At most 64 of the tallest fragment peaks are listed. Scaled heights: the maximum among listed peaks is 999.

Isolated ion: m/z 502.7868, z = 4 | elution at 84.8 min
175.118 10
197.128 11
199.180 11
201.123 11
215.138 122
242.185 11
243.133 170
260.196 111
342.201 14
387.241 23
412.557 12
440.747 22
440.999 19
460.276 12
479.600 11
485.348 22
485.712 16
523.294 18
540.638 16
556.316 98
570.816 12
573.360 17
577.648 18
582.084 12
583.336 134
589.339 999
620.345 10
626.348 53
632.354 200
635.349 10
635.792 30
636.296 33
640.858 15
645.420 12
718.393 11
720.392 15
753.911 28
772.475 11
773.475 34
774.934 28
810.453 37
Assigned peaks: 201.123 = int. SL; 215.138 = a2; 242.185 = y2-H2O; 243.133 = b2; 260.196 = y2; 342.201 = b3; 387.241 = y7++; 412.557 = b11+++; 460.276 = y4; 523.294 = y14+++; 540.638 = b15+++; 556.316 = y15+++; 570.816 = y10++; 573.360 = y5; 589.339 = y16+++; 632.354 = y17+++; 718.393 = b13++; 720.392 = y13++; 773.475 = y7; 774.934 = b14++; 810.453 = b15++
First choice: LEVVKGLEETHSLLAEIK (99%)
Molecular formula: C90H154N22O29 | Calculated monoisotopic mass: 2007.1252 Da | Precursor mass error: -3.5 ppm | Backbone bonds with an ion: 11 of 17 | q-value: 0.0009

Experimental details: The sample: organism: acid mine drainage microbial community; material: biofilm; time: time point 0; setting: laboratory bioreactor, 40 °C, aerobic. Proteins were subjected to digestion with trypsin. Fragmentation: CID; instrument: LTQ Orbitrap Velos.